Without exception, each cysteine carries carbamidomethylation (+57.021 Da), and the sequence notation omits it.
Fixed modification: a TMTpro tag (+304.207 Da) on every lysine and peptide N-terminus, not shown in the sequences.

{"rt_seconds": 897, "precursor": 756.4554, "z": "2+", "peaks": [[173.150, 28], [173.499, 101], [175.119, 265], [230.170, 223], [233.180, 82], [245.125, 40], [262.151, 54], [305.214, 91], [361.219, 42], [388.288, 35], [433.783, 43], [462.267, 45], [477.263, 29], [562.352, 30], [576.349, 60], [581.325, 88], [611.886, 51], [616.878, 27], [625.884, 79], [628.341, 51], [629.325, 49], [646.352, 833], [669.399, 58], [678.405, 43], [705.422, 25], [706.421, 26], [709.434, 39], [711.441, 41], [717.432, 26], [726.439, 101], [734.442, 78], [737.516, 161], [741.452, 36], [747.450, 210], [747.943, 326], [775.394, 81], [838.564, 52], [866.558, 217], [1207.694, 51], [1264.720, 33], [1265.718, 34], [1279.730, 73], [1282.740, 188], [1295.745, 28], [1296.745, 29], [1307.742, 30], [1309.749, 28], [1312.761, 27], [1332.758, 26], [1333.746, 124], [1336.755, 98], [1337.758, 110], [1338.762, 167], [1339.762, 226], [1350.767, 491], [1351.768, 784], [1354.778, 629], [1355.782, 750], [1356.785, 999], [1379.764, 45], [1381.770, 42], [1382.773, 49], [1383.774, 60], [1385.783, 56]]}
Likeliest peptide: KEPSTVSR (prob. 99%)
PTMs: only the fixed ones
Molecular formula: C53[13C]14H116N14[15N]4O20
Theoretical neutral mass: 1510.8964 Da
Precursor mass error: -0.1 ppm
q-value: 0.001
Protein match: Microtubule-associated protein 2 (Map2, P15146)
Taxon: Rattus norvegicus
Neutral mass: 1510.896 Da
Residues whose order the peaks leave open: P3-S4
Fragment ions: 175.119 [y1]; 245.125 [y2-NH3]; 262.151 [y2]; 305.214 [tag ion]; 361.219 [y3]; 462.267 [y4]; 576.349 [b5++]; 616.878 [b6-H2O++]; 625.884 [b6++]; 628.341 [y6-H2O]; 629.325 [y6-NH3]; 646.352 [y6]; 669.399 [b7++]; 737.516 [b1]; 747.450 [p-H2O++]; 747.943 [p-NH3++]; 775.394 [y7]; 838.564 [a2]; 866.558 [b2]

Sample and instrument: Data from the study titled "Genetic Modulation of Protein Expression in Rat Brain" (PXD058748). Origin (species): Rattus norvegicus. Sample details: material: whole brain. Cleaved with trypsin. Fragmentation: HCD; instrument: Orbitrap Fusion.